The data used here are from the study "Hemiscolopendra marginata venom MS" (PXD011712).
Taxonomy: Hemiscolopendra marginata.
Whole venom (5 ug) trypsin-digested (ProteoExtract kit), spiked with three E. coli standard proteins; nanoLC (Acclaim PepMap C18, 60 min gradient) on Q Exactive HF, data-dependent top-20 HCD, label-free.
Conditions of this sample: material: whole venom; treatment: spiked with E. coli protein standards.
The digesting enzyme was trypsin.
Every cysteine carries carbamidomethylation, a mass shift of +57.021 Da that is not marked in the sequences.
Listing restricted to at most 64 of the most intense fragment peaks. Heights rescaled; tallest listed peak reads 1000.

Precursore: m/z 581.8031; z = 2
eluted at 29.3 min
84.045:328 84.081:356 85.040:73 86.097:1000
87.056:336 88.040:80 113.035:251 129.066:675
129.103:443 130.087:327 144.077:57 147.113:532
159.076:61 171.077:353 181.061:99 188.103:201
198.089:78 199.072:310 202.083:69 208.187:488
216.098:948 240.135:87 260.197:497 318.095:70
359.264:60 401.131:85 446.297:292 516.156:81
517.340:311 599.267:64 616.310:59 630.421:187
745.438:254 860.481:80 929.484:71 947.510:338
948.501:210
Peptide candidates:
1. TNSDDLASVLK [0.99]
Mods: none
Molecular formula: C48H83N13O20
Calculated mass: 1161.5877 Da
Precursor error: +3.4 ppm
Matched intensity: 72%
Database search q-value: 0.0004
Source protein: Scol-DUF3472 (A0A646QFL5)
Observed mass: 1161.592 Da
Residues whose order the peaks leave open: T1-N2
Peaks accounted for:
84.045:328(n/a) 84.081:356(immonium K-NH3) 85.040:73(n/a) 86.097:1000(immonium L/I)
87.056:336(immonium N) 88.040:80(immonium D) 113.035:251(n/a) 129.066:675(n/a)
129.103:443(y1-H2O) 130.087:327(y1-NH3) 144.077:57(n/a) 147.113:532(y1)
159.076:61(internal AS) 171.077:353(n/a) 181.061:99(n/a) 188.103:201(a2)
198.089:78(b2-H2O) 199.072:310(b2-NH3) 202.083:69(internal NS) 208.187:488(n/a)
216.098:948(b2) 240.135:87(n/a) 260.197:497(y2) 318.095:70(internal SDD)
359.264:60(y3) 401.131:85(b4-NH3) 446.297:292(y4) 516.156:81(b5-NH3)
517.340:311(y5) 599.267:64(n/a) 616.310:59(n/a) 630.421:187(y6)
745.438:254(y7) 860.481:80(y8) 929.484:71(y9-H2O) 947.510:338(y9)
948.501:210(n/a)